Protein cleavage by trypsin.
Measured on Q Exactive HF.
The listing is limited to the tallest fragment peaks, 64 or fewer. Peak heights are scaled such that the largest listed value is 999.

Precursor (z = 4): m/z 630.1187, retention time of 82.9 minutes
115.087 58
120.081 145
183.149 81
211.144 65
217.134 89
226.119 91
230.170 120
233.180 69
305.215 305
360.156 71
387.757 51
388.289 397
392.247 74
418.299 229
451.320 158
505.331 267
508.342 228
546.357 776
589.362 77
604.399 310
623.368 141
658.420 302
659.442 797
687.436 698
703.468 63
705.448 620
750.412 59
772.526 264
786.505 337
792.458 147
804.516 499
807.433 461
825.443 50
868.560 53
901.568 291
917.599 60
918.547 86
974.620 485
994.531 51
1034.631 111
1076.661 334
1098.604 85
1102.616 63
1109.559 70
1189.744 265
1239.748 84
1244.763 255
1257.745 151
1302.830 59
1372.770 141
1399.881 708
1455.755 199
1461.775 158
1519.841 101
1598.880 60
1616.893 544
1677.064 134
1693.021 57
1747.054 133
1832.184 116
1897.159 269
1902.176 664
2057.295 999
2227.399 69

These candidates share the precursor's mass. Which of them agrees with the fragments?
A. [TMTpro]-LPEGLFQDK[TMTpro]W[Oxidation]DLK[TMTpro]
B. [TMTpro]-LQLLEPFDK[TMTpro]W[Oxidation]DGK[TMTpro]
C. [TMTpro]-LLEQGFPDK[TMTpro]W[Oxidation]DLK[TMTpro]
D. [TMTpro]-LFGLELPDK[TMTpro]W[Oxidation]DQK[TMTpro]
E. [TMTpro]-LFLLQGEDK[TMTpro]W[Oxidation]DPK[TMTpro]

Final answer: B, [TMTpro]-LQLLEPFDK[TMTpro]W[Oxidation]DGK[TMTpro]. The b and y ions that match come to 2 for A, 14 for B, 2 for C, 2 for D and 3 for E.

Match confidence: 90%
Matched peaks: 120.08 is Imm-F, 305.22 is cleaved tag, 360.16 is PFD internal, 418.30 is b1, 451.32 is y1, 508.34 is y2, 546.36 is b2, 623.37 is y3, 659.44 is b3, 750.41 is DK[TMTpro]W[Oxidation] internal, 772.53 is b4, 792.46 is PFDK[TMTpro] internal, 807.43 is y4-H2O, 825.44 is y4, 901.57 is b5, 994.53 is PFDK[TMTpro]W[Oxidation] internal, 1109.56 is PFDK[TMTpro]W[Oxidation]D internal, 1257.75 is y5, 1372.77 is y6, 1519.84 is y7, 1598.88 is y8-H2O, 1616.89 is y8, 1693.02 is b9